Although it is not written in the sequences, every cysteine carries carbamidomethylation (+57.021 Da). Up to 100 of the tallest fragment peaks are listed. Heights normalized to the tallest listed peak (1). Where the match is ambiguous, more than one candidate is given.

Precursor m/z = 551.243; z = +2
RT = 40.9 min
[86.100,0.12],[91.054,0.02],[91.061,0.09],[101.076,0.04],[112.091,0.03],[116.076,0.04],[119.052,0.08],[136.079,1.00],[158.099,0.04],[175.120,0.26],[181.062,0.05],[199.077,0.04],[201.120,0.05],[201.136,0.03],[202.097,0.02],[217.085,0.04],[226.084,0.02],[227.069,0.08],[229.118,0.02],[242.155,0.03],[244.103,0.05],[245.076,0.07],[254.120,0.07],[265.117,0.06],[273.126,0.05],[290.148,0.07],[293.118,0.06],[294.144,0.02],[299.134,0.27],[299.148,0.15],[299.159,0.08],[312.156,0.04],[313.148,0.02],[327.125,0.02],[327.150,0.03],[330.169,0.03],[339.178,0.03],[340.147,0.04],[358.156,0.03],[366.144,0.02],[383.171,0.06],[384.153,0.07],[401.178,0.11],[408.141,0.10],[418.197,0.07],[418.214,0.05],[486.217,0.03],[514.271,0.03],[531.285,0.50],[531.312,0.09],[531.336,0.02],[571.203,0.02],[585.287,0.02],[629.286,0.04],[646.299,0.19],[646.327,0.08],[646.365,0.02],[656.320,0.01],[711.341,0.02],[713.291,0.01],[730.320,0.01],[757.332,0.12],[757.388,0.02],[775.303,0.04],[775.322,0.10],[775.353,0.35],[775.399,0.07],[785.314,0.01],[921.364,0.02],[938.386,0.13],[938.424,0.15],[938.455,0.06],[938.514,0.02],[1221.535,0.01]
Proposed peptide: YYEDIQDR (prob. 99%)
Mods: none
Molecular formula: C48H68N12O18
Calculated monoisotopic mass: 1100.4775 Da
Matched intensity: 35%
Cleavages seen: 7 of 7
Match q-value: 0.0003
Order not shown by the fragments: none
Fragment assignments:
y1 175.120
y2 290.148
a2 299.134
y3-NH3 401.178
int YED 408.141
y3 418.197
int EDIQ 486.217
y4-NH3 514.271
y4 531.285
b4 571.203
y5-NH3 629.286
y5 646.327
y6 775.353
y7 938.424

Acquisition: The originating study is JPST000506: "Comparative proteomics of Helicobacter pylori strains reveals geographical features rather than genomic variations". Sample details: organism: Helicobacter pylori. Digestion protease: trypsin.